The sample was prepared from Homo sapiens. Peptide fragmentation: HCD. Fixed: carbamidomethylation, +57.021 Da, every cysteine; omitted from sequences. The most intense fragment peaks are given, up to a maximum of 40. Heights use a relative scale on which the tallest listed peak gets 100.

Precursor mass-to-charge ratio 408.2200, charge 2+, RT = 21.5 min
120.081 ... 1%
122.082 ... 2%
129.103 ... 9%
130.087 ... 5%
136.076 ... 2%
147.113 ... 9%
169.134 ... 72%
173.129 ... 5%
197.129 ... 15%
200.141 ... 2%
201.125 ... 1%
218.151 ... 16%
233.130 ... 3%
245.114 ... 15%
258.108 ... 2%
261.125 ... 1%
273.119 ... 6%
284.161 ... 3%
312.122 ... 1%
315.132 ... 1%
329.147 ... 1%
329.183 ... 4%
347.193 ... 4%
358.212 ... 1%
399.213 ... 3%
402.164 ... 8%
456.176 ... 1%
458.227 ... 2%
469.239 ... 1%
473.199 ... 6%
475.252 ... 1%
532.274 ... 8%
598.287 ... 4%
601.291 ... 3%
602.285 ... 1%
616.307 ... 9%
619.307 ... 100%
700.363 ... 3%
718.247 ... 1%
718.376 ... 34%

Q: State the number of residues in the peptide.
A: 8 residues long.

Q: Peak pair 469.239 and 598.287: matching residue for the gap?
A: It works out to 129.048, which fits glutamate (E) (residue mass 129.043).

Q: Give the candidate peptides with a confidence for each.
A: PVSGQEAK [99%]

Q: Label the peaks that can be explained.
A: y1+ at 147.113, y2+ at 218.151, y3+ at 347.193, y4+ at 475.252, y5+ at 532.274, y6+ at 619.307, y7+ at 718.376, b2+ at 197.129, b3+ at 284.161, b5+ at 469.239, b6+ at 598.287, y1-H2O+ at 129.103, y1-NH3+ at 130.087, y2-H2O+ at 200.141, y2-NH3+ at 201.125, y3-H2O+ at 329.183, y4-NH3+ at 458.227, y6-H2O+ at 601.291, y6-NH3+ at 602.285, y7-H2O+ at 700.363, a2+ at 169.134, precursor-H2O++ at 399.213, int. QE at 258.108, int. SGQ at 273.119, int. GQE at 315.132, int. QEA at 329.147, int. SGQE at 402.164

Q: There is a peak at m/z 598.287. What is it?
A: What appears at m/z 598.287 is b6+, namely the first 6 residues (PVSGQE), charge 1+.

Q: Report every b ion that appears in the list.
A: b2, b3, b5 and b6.